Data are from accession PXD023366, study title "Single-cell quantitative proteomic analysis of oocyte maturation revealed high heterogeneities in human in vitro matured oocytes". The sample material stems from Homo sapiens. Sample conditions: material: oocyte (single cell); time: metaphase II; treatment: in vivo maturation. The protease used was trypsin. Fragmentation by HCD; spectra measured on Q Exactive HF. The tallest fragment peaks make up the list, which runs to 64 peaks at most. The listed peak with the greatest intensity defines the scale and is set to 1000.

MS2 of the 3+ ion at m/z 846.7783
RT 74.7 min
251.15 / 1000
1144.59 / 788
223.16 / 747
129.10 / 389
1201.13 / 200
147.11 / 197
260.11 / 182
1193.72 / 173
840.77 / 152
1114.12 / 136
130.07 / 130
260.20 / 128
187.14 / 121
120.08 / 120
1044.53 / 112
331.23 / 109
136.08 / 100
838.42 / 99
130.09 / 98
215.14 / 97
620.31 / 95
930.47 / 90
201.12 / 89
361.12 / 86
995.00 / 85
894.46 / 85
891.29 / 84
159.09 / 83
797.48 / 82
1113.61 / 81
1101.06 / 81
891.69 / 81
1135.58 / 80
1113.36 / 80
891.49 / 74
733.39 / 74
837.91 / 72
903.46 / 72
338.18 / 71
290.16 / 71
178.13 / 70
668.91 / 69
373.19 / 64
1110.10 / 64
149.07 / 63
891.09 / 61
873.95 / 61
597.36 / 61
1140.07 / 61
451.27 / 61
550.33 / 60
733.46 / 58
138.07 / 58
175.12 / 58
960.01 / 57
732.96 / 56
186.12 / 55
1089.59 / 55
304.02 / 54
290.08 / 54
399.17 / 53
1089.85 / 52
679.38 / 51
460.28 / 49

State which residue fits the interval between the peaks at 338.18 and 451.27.
The distance between the peaks is 113.09, which fits the residue mass of leucine or isoleucine (L/I), 113.08.

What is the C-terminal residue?
Lysine (K)

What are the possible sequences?
HLSLVENPLRDEGMTLLC[Carbamidomethyl]EALK
Probability: 0.99

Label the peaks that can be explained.
  147.11 y1+
  260.20 y2+
  331.23 y3+
  460.28 y4+
  620.31 y5+
  733.39 y6+
  1135.58 y10+
  930.47 y16++
  995.00 y17++
  1044.53 y18++
  1101.06 y19++
  1144.59 y20++
  1201.13 y21++
  251.15 b2+
  338.18 b3+
  451.27 b4+
  550.33 b5+
  679.38 b6+
  903.46 b16++
  960.01 b17++
  1140.07 b20++
  129.10 y1-H2O+
  130.09 y1-NH3+
  837.91 b15-H2O++
  894.46 b16-H2O++
  223.16 a2+
  840.77 p-H2O+++
  187.14 int(TL-CO)
  201.12 int(LS)
  215.14 int(TL)
  290.08 int(C[Carbamidomethyl]E)
  361.12 int(C[Carbamidomethyl]EA)
  838.42 b15-H2O++ isotope

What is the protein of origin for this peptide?
NACHT, LRR and PYD domains-containing protein 9 (NLRP9, Q7RTR0), residues 746 to 767.

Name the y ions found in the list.
y1, y2, y3, y4, y5, y6, y10, y16, y17, y18, y19, y20 and y21.

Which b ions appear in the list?
b2, b3, b4, b5, b6, b16, b17 and b20.

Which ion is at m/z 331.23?
m/z 331.23: y3+, the last 3 residues (ALK), charge 1+.